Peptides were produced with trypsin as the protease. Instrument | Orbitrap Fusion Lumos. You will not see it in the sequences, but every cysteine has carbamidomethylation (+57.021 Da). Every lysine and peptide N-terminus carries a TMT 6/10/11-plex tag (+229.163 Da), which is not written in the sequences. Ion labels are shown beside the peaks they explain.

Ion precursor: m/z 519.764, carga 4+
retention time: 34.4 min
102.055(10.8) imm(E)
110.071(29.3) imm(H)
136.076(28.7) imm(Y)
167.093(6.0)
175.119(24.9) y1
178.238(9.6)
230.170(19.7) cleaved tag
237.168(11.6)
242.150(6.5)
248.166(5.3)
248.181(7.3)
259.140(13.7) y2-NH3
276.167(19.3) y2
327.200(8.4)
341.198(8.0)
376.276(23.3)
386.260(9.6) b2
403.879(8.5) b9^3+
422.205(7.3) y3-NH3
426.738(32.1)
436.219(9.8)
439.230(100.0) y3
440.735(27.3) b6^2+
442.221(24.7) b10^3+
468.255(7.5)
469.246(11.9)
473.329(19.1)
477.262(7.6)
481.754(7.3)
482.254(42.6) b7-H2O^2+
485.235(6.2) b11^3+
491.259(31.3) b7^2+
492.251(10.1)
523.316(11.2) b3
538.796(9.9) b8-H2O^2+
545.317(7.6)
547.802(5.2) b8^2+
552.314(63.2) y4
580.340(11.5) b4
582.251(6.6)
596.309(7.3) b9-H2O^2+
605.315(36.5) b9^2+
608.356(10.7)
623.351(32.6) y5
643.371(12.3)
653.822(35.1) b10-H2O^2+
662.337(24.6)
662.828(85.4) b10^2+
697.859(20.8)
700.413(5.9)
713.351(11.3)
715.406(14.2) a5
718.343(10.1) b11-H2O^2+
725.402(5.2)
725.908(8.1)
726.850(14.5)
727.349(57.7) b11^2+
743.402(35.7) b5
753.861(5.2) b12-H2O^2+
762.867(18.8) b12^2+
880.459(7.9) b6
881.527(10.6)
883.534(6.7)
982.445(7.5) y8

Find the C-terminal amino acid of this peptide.
R = arginine.

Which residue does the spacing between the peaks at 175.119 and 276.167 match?
Gap of 101.048 observed, consistent with residue mass 101.048 for threonine (T).

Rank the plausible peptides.
VGHGYHTLDDEALYTR
Assignment confidence: confident